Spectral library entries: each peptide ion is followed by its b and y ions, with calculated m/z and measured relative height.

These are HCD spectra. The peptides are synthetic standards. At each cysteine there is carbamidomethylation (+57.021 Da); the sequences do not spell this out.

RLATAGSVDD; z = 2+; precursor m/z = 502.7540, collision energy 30
134.045 275 y(1)
249.072 999 y(2)
257.161 10 b(5)^2
270.192 14 b(2)
285.672 14 b(6)^2
329.188 72 b(7)^2
341.230 63 b(3)
348.140 60 y(3)
378.722 6 b(8)^2
435.172 8 y(4)
442.277 85 b(4)
492.194 10 y(5)
513.314 198 b(5)
563.231 7 y(6)
570.336 257 b(6)
657.368 824 b(7)
664.278 7 y(7)
756.436 827 b(8)
871.463 181 b(9)

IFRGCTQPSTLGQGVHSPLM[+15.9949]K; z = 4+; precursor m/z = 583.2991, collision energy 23
147.113 8 y(1)
261.160 11 b(2)
294.148 7 y(2)
317.660 6 b(5)^2
364.692 4 y(6)^2
368.184 32 b(6)^2
417.261 7 b(3)
428.564 6 y(12)^3
432.213 367 b(7)^2
480.740 15 b(8)^2
489.926 439 y(14)^3
504.285 10 y(4)
524.256 27 b(9)^2
532.612 4 y(15)^3
535.277 79 y(10)^2
591.317 14 y(5)
591.819 67 y(11)^2
634.313 29 b(5)
642.342 127 y(12)^2
685.858 80 y(13)^2
690.679 11 y(19)^3
728.376 15 y(6)
728.694 5 b(20)^3
734.385 999 y(14)^2
739.702 22 y(20)^3
752.372 11 b(14)^2
863.419 155 b(7)
884.466 6 y(8)
1069.546 6 y(10)

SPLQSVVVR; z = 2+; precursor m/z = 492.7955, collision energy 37
175.119 374 y(1)
185.092 501 b(2)
274.187 100 y(2)
298.176 146 b(3)
373.256 148 y(3)
426.235 45 b(4)
449.279 55 y(8)^2
472.324 183 y(4)
559.356 999 y(5)
687.415 909 y(6)
800.499 702 y(7)
810.472 19 b(8)
897.552 24 y(8)

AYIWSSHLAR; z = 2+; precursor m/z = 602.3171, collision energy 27
175.119 48 y(1)
235.108 514 b(2)
246.156 55 y(2)
348.192 226 b(3)
359.240 42 y(3)
428.725 330 y(7)^2
485.267 547 y(8)^2
496.299 78 y(4)
534.271 51 b(4)
566.799 135 y(9)^2
583.331 185 y(5)
621.303 14 b(5)
670.363 603 y(6)
856.442 999 y(7)
958.478 18 b(8)
969.526 309 y(8)

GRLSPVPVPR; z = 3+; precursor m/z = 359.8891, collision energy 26
175.119 31 y(1)
207.627 16 b(4)^2
214.130 4 b(2)
234.650 135 y(4)^2
256.153 429 b(5)^2
272.172 133 y(2)
305.687 30 b(6)^2
327.214 7 b(3)
354.214 9 b(7)^2
371.240 30 y(3)
414.246 379 b(4)
468.293 999 y(4)
511.299 19 b(5)
567.361 4 y(5)
610.367 110 b(6)

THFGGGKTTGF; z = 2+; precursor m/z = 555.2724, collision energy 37
166.086 141 y(1)
223.108 79 y(2)
239.114 999 b(2)
324.155 32 y(3)
386.182 201 b(3)
393.698 24 b(8)^2
443.204 22 b(4)
504.749 72 y(10)^2
553.298 43 y(5)
667.341 47 y(7)
724.362 179 y(8)
871.431 194 y(9)

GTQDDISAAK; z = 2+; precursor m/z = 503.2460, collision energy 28
147.113 139 y(1)
159.076 297 b(2)
218.150 150 y(2)
287.135 19 b(3)
289.187 144 y(3)
376.219 470 y(4)
402.162 28 b(4)
424.211 296 y(8)^2
474.735 78 y(9)^2
489.303 191 y(5)
604.330 274 y(6)
719.357 999 y(7)
847.416 667 y(8)
859.379 19 b(9)

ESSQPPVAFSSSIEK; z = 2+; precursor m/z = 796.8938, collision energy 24
147.113 16 y(1)
217.082 64 b(2)
276.155 20 y(2)
304.114 22 b(3)
389.239 6 y(3)
432.173 154 b(4)
476.271 6 y(4)
529.225 21 b(5)
532.785 23 y(10)^2
563.304 19 y(5)
581.311 965 y(11)^2
645.340 13 y(12)^2
650.336 67 y(6)
688.856 14 y(13)^2
725.346 16 b(7)
796.384 149 b(8)
797.404 264 y(7)
868.441 148 y(8)
943.452 10 b(9)
967.509 11 y(9)
1064.562 181 y(10)
1161.615 999 y(11)
1289.674 5 y(12)
1376.706 7 y(13)